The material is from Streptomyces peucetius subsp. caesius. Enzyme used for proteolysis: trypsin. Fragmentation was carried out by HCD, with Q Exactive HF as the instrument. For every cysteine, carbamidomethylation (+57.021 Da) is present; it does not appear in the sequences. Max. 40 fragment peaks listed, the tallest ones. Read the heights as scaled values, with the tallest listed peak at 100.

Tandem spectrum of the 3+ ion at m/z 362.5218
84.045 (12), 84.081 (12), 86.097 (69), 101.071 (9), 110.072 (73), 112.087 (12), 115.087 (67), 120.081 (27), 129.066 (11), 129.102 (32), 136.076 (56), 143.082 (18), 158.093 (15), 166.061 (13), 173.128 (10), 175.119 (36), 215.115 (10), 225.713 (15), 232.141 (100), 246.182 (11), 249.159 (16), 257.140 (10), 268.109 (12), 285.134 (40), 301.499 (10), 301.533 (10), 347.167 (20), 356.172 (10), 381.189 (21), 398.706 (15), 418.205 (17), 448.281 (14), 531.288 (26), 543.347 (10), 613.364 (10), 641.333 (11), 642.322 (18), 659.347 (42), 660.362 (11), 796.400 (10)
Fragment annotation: 84.045 (imm. Q-NH3), 86.097 (imm. L/I), 101.071 (imm. Q), 110.072 (imm. H), 112.087 (imm. R-NH3), 115.087 (a2), 120.081 (imm. F), 143.082 (b2), 158.093 (y1-NH3), 175.119 (y1), 215.115 (y2-NH3), 232.141 (y2), 257.140 (y5-H2O++), 285.134 (internal FH), 347.167 (y3), 356.172 (internal AFH), 398.706 (y7++), 418.205 (y4), 531.288 (y5), 641.333 (y6-H2O), 642.322 (y6-NH3), 659.347 (y6), 796.400 (y7)
Peptide matches:
  AAFHQLADGR, 99%
PTMs: none | Theoretical neutral mass: 1084.5414 Da | Precursor mass error: +2.0 ppm | Explained intensity: 71% | Bonds covered: 8 of 9 | Measured neutral mass: 1084.544 Da